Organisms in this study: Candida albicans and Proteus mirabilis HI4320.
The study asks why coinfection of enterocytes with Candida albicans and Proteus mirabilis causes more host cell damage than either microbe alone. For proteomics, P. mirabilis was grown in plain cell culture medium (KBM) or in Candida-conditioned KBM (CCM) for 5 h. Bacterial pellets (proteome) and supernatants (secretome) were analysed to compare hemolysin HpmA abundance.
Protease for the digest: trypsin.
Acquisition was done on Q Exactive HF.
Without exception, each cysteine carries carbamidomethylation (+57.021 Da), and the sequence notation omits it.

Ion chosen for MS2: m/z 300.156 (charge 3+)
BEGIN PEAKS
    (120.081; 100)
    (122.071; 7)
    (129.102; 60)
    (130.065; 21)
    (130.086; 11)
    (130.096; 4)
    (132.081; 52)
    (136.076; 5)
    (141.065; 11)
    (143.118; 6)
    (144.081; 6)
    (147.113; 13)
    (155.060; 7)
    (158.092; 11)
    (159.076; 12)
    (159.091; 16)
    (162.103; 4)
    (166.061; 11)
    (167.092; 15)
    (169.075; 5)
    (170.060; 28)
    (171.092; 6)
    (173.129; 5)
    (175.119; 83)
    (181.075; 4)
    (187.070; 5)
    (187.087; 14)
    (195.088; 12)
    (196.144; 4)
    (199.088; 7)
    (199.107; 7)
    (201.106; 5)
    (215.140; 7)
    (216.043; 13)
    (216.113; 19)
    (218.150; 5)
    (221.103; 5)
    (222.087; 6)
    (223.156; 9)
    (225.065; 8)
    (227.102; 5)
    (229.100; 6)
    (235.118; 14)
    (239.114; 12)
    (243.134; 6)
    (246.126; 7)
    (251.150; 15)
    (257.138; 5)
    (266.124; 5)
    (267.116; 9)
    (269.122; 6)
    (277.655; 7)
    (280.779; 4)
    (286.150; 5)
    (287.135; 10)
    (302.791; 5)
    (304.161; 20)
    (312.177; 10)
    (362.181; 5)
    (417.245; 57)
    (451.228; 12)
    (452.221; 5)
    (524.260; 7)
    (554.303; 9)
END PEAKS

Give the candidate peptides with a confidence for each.
GWTHLER (0.95)

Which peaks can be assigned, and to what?
175.119 y_1, 304.161 y_2, 417.245 y_3, 554.303 y_4, 277.655 y_4(2+), 158.092 y_1-17, 286.150 y_2-18, 287.135 y_2-17, 216.113 a_2, 159.091 W immonium

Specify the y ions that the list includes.
y1, y2, y3 and y4.